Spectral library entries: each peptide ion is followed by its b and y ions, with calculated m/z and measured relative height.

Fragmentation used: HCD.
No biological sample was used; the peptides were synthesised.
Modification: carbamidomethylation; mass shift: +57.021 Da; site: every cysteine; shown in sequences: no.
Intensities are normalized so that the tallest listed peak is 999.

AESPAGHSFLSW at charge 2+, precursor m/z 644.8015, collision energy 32
{201.087, 659} (b2)
{205.097, 859} (y1)
{288.119, 140} (b3)
{292.129, 999} (y2)
{405.213, 20} (y3)
{499.241, 20} (b10 2+)
{501.246, 80} (y9 2+)
{513.230, 20} (b6)
{544.762, 10} (y10 2+)
{552.282, 10} (y4)
{639.314, 10} (y5)
{650.289, 130} (b7)
{737.321, 120} (b8)
{776.373, 40} (y6)
{833.394, 50} (y7)
{884.390, 290} (b9)
{904.431, 50} (y8)
{997.474, 270} (b10)
{1001.484, 240} (y9)
{1084.506, 140} (b11)
{1088.516, 150} (y10)

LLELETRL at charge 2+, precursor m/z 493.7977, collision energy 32
{132.102, 60} (y1)
{227.175, 230} (b2)
{288.203, 20} (y2)
{356.218, 60} (b3)
{389.251, 190} (y3)
{428.250, 10} (b7 2+)
{518.293, 210} (y4)
{631.377, 390} (y5)
{760.420, 999} (y6)
{873.504, 210} (y7)

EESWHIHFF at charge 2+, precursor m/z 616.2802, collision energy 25
{166.086, 280} (y1)
{259.092, 260} (b2)
{313.155, 829} (y2)
{346.124, 150} (b3)
{350.682, 50} (y5 2+)
{443.722, 100} (y6 2+)
{450.214, 430} (y3)
{460.206, 430} (b7 2+)
{487.238, 689} (y7 2+)
{533.741, 999} (b8 2+)
{551.759, 90} (y8 2+)
{563.298, 330} (y4)
{669.263, 230} (b5)
{700.357, 529} (y5)
{782.347, 200} (b6)
{886.436, 200} (y6)
{919.406, 639} (b7)
{973.468, 629} (y7)
{1066.474, 120} (b8)

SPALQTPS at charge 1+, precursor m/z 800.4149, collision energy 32
{185.092, 180} (b2)
{203.103, 500} (y2)
{256.129, 999} (b3)
{304.150, 200} (y3)
{369.213, 519} (b4)
{497.272, 430} (b5)
{598.320, 320} (b6)

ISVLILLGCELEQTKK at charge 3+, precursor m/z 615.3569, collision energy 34
{147.113, 110} (y1)
{201.123, 360} (b2)
{275.208, 60} (y2)
{300.192, 460} (b3)
{376.255, 90} (y3)
{413.276, 310} (b4)
{504.314, 120} (y4)
{518.261, 60} (y8 2+)
{526.360, 140} (b5)
{546.771, 270} (y9 2+)
{603.313, 450} (y10 2+)
{633.357, 130} (y5)
{639.444, 20} (b6)
{659.855, 440} (y11 2+)
{716.397, 330} (y12 2+)
{746.441, 140} (y6)
{772.939, 230} (y13 2+)
{822.474, 110} (y14 2+)
{865.990, 180} (y15 2+)
{875.483, 130} (y7)
{1035.514, 170} (y8)
{1092.535, 999} (y9)
{1205.620, 529} (y10)
{1318.703, 330} (y11)
{1431.788, 70} (y12)
{1544.872, 10} (y13)

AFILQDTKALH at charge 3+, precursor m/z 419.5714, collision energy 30
{156.077, 749} (y1)
{219.113, 559} (b2)
{234.650, 30} (y4 2+)
{269.161, 120} (y2)
{285.174, 120} (y5 2+)
{332.197, 60} (b3)
{340.198, 190} (y3)
{342.687, 50} (y6 2+)
{406.717, 420} (y7 2+)
{463.259, 999} (y8 2+)
{468.293, 100} (y4)
{519.801, 330} (y9 2+)
{569.341, 230} (y5)
{573.340, 40} (b5)
{593.335, 70} (y10 2+)
{684.367, 589} (y6)
{812.426, 420} (y7)
{925.510, 190} (y8)

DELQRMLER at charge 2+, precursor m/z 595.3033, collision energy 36
{175.119, 699} (y1)
{245.077, 440} (b2)
{304.162, 80} (y2)
{321.664, 20} (b5 2+)
{352.697, 30} (y5 2+)
{358.161, 70} (b3)
{416.727, 40} (y6 2+)
{417.246, 100} (y3)
{473.269, 420} (y7 2+)
{486.219, 10} (b4)
{537.790, 999} (y8 2+)
{548.286, 270} (y4)
{642.321, 110} (b5)
{773.361, 80} (b6)
{886.445, 110} (b7)
{1015.488, 220} (b8)

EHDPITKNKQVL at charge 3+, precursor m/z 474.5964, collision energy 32
{132.102, 833} (y1)
{231.170, 333} (y2)
{267.109, 916} (b2)
{365.235, 83} (y6 2+)
{382.136, 999} (b3)
{415.758, 166} (y7 2+)
{472.300, 250} (y8 2+)
{479.188, 333} (b4)
{520.827, 749} (y9 2+)
{532.280, 333} (b9 2+)
{578.340, 250} (y10 2+)
{592.273, 250} (b5)
{596.309, 333} (b10 2+)
{601.367, 333} (y5)
{645.844, 166} (b11 2+)
{729.462, 250} (y6)
{830.509, 416} (y7)

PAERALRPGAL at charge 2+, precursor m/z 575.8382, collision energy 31
{132.102, 187} (y1)
{169.097, 375} (b2)
{203.139, 125} (y2)
{298.140, 156} (b3)
{357.213, 749} (y4)
{397.735, 999} (b7 2+)
{427.272, 968} (y8 2+)
{454.241, 250} (b4)
{491.793, 187} (y9 2+)
{510.291, 219} (b10 2+)
{513.314, 156} (y5)
{527.312, 219} (y10 2+)
{626.398, 312} (y6)
{638.362, 156} (b6)
{697.436, 718} (y7)

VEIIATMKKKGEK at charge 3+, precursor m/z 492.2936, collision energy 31
{147.113, 100} (y1)
{229.118, 480} (b2)
{333.177, 40} (y3)
{342.202, 50} (b3)
{424.755, 20} (y7 2+)
{461.272, 30} (y4)
{475.279, 60} (y8 2+)
{510.797, 260} (y9 2+)
{567.339, 390} (y10 2+)
{589.367, 50} (y5)
{623.881, 999} (y11 2+)
{688.403, 579} (y12 2+)
{717.462, 40} (y6)
{848.502, 40} (y7)
{949.550, 70} (y8)
{1020.587, 120} (y9)
{1133.671, 30} (y10)

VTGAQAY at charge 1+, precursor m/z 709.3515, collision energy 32
{182.081, 999} (y1)
{201.123, 450} (b2)
{253.118, 160} (y2)
{258.145, 480} (b3)
{329.182, 729} (b4)
{381.177, 320} (y3)
{457.241, 360} (b5)
{528.278, 410} (b6)

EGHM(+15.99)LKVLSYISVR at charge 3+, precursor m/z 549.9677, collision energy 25
{175.119, 70} (y1)
{237.655, 30} (y4 2+)
{274.187, 40} (y2)
{319.187, 60} (y5 2+)
{324.130, 80} (b3)
{356.676, 70} (b6 2+)
{361.219, 410} (y3)
{362.703, 50} (y6 2+)
{406.210, 270} (b7 2+)
{419.245, 70} (y7 2+)
{462.752, 390} (b8 2+)
{468.779, 30} (y8 2+)
{471.166, 50} (b4)
{474.303, 569} (y4)
{506.268, 150} (b9 2+)
{532.827, 80} (y9 2+)
{584.250, 90} (b5)
{587.800, 130} (b10 2+)
{589.369, 80} (y10 2+)
{637.367, 480} (y5)
{644.342, 50} (b11 2+)
{662.886, 180} (y11 2+)
{687.858, 10} (b12 2+)
{712.345, 100} (b6)
{724.399, 999} (y6)
{731.416, 40} (y12 2+)
{759.927, 20} (y13 2+)
{811.413, 70} (b7)
{837.483, 320} (y7)
{924.497, 30} (b8)
{936.551, 80} (y8)
{1011.529, 20} (b9)
{1174.593, 10} (b10)

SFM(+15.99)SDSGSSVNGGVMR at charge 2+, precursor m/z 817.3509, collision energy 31
{175.119, 180} (y1)
{235.108, 220} (b2)
{306.159, 140} (y2)
{382.143, 250} (b3)
{519.271, 260} (y5)
{633.314, 470} (y6)
{732.382, 200} (y7)
{819.414, 410} (y8)
{906.446, 270} (y9)
{963.468, 609} (y10)
{1050.500, 849} (y11)
{1165.527, 360} (y12)
{1252.559, 999} (y13)
{1399.594, 80} (y14)